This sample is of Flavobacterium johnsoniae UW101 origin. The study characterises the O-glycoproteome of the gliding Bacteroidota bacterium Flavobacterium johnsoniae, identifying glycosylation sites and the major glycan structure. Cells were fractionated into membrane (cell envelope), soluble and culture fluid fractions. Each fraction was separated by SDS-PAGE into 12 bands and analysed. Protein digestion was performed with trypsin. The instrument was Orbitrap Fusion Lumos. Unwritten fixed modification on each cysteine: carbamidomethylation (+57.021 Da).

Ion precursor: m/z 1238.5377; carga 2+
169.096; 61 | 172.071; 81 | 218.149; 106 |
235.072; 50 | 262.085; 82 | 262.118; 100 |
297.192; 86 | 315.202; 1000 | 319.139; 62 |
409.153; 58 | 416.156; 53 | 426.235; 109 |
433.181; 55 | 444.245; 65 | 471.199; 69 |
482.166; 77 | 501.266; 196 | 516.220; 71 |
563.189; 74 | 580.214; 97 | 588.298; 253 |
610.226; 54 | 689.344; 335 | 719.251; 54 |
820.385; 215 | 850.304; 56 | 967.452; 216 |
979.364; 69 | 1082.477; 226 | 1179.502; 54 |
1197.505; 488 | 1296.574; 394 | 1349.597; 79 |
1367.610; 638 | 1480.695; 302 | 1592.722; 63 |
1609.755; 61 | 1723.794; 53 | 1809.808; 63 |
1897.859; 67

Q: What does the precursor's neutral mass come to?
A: Subtract 1.00728 from the m/z and multiply the result by 2: 2475.061 Da.

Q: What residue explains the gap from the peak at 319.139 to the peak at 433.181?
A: A gap of 114.042 fits asparagine (N), residue mass 114.043.

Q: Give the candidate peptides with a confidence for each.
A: GNFNM[Oxidation]SSNQLAVDDFMTSGEPAK
How sure: confident

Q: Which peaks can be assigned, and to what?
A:
mz,ion
315.202,y3
1367.610,y13
1197.505,y11
1296.574,y12
689.344,y7
1480.695,y14
588.298,y6
1082.477,y10
967.452,y9
820.385,y8
501.266,y5
426.235,y4-H2O
218.149,y2
262.118,int. NF
580.214,b5
297.192,y3-H2O
262.085,int. NM[Oxidation]
172.071,b2
1349.597,y13-H2O
563.189,b5-NH3
516.220,b5-CH4SO
444.245,y4
319.139,b3
169.096,int. PA
409.153,int. FNM[Oxidation]
850.304,b8-H2O
433.181,b4
1179.502,y11-H2O
416.156,b4-NH3
235.072,int. M[Oxidation]S

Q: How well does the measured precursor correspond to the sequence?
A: We calculate m/z 1238.5414, so the error is -3.0 ppm.

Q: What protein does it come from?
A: AsmA family protein (Fjoh_1716, A5FJ68), residues 505 to 527.

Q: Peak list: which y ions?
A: y2, y3, y4, y5, y6, y7, y8, y9, y10, y11, y12, y13 and y14.